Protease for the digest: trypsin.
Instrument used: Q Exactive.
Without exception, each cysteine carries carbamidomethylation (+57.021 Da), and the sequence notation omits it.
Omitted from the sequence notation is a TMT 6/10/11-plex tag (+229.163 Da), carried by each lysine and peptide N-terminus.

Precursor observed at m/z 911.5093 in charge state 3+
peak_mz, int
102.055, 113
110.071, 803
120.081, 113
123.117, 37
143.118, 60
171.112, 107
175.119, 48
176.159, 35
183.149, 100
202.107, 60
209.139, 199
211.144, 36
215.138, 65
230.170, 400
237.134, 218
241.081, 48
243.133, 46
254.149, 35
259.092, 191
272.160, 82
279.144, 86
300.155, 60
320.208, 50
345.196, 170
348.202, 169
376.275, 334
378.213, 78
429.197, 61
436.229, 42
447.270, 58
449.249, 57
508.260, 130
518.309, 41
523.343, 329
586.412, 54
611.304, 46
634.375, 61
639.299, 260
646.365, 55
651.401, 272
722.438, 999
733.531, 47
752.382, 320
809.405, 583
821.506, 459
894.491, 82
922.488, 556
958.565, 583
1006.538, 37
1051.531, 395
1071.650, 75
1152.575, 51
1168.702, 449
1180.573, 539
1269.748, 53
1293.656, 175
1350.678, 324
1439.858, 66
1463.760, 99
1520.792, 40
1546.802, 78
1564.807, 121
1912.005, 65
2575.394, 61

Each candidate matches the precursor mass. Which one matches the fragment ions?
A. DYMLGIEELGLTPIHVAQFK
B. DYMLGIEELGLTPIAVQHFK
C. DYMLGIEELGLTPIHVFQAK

A = DYMLGIEELGLTPIHVAQFK. b and y ions that find a matching peak: 23 for A, 19 for B and 21 for C.

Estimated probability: 99%
Identified fragments: 102.055 immonium E | 110.071 immonium H | 120.081 immonium F | 143.118 int(LG-CO) | 171.112 int(LG) | 183.149 int(PI-CO) | 209.139 int(HV-CO) | 211.144 int(PI) | 215.138 int(LT) | 230.170 tag ion | 237.134 int(HV) | 241.081 int(EE-H2O) | 243.133 int(IE) | 254.149 int(GLT-H2O) | 259.092 int(EE) | 272.160 int(GLT) | 300.155 int(GIE) | 345.196 b(1) | 348.202 int(PIH) | 376.275 y(1) | 429.197 int(GIEE) | 436.229 int(HVAQ) | 447.270 int(PIHV) | 449.249 int(TPIH) | 508.260 b(2) | 518.309 int(PIHVA) | 523.343 y(2) | 611.304 a(3) | 634.375 y(3)-NH3 | 639.299 b(3) | 646.365 int(PIHVAQ) | 651.401 y(3) | 722.438 y(4) | 752.382 b(4) | 809.405 b(5) | 821.506 y(5) | 894.491 a(6) | 922.488 b(6) | 958.565 y(6) | 1051.531 b(7) | 1071.650 y(7) | 1152.575 a(8) | 1168.702 y(8) | 1180.573 b(8) | 1269.748 y(9) | 1293.656 b(9) | 1350.678 b(10) | 1439.858 y(11) | 1463.760 b(11) | 1546.802 b(12)-H2O | 1564.807 b(12) | 1912.005 b(15)